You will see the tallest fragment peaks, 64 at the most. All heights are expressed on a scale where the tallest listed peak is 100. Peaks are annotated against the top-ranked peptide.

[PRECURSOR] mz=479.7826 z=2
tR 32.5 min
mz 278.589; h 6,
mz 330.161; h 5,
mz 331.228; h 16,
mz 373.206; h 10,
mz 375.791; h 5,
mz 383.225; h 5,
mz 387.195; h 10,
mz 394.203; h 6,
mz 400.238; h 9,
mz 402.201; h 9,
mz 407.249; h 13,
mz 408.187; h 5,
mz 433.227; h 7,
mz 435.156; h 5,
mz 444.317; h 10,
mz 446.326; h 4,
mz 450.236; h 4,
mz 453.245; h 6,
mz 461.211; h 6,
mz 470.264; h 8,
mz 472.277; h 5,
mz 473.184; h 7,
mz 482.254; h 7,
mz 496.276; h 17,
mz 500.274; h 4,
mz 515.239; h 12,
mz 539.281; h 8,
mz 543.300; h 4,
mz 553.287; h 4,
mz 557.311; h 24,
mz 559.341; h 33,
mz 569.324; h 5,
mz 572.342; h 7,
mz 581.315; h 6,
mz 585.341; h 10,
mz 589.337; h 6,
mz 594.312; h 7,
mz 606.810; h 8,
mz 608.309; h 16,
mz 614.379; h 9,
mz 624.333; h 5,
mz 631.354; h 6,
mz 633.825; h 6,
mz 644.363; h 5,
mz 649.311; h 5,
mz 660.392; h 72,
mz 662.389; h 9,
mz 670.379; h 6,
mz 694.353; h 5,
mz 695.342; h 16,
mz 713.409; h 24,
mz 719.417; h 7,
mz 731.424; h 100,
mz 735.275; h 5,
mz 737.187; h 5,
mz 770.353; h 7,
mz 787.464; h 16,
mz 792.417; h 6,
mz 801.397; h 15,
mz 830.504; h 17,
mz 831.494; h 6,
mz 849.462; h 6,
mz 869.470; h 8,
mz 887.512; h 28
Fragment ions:
- 331.228: y3
- 444.317: y4
- 559.341: y5
- 660.392: y6
- 731.424: y7
- 830.504: y8
- 887.512: y9
- 515.239: b6
- 713.409: y7-18
- 330.161: internal TDI
Suggested sequence: AGVATDIIAK, probability 0.99
Elemental formula: C42H75N11O14; Backbone bonds with an ion: 7 of 9; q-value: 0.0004

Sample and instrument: Protease: trypsin. MS used: timsTOF Pro.